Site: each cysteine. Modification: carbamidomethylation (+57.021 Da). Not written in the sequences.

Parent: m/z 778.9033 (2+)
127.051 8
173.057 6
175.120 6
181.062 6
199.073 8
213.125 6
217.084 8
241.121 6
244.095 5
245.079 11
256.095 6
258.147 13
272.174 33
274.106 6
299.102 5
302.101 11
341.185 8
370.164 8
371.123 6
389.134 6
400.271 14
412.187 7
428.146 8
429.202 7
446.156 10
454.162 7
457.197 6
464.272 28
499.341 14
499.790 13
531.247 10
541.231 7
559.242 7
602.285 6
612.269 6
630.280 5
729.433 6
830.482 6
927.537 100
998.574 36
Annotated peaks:
173.057	b2
175.120	y1
199.073	int. ES-18
217.084	int. ES
245.079	int. DE
258.147	int. SGL
272.174	y2
274.106	a3
302.101	b3
371.123	b4-18
389.134	b4
400.271	y3
428.146	b5-18
429.202	int. PTTE
446.156	b5
464.272	y8^2
499.341	y4
499.790	y9^2
531.247	a6
541.231	b6-18
559.242	b6
602.285	a7
612.269	b7-18
630.280	b7
729.433	y6
830.482	y7
927.537	y8
998.574	y9
Proposed peptide: GDESGLAPTTEVKPR
Match probability: 99%
Precursor mass error: +5.0 ppm
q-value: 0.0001
Neutral mass: 1555.792 Da

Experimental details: The peptides come from proteins digested with trypsin. Note that the data were acquired on Orbitrap Fusion Lumos with HCD fragmentation.